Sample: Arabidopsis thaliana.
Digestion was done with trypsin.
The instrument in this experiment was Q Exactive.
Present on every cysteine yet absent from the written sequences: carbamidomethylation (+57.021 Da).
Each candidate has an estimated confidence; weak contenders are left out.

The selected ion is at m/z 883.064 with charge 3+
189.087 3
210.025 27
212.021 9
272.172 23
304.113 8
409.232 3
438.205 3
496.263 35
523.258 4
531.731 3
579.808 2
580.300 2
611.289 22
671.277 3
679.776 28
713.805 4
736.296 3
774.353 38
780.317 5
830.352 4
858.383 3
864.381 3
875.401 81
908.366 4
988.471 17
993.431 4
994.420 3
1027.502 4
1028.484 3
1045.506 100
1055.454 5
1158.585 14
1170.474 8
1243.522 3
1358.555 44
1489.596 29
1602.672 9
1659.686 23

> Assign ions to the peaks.
y(2) (272.172), y(3) (409.232), y(4) (496.263), y(5) (611.289), y(6) (774.353), y(7) (875.401), y(7)++ (438.205), y(8) (988.471), y(9) (1045.506), y(9)++ (523.258), y(10) (1158.585), y(10)++ (579.808), b(2) (189.087), b(3) (304.113), b(7) (864.381), b(8) (993.431), b(10) (1243.522), b(11) (1358.555), b(11)++ (679.776), b(12) (1489.596), b(13) (1602.672), b(14) (1659.686), b(14)++ (830.352), y(7)-NH3 (858.383), y(9)-H2O (1027.502), y(9)-NH3 (1028.484), b(9)-H2O++ (531.731), b(11)-NH3++ (671.277), b(12)-H2O++ (736.296)

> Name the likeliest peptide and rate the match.
STDFQERESYDMLGITYDSHPR
Probability: 0.99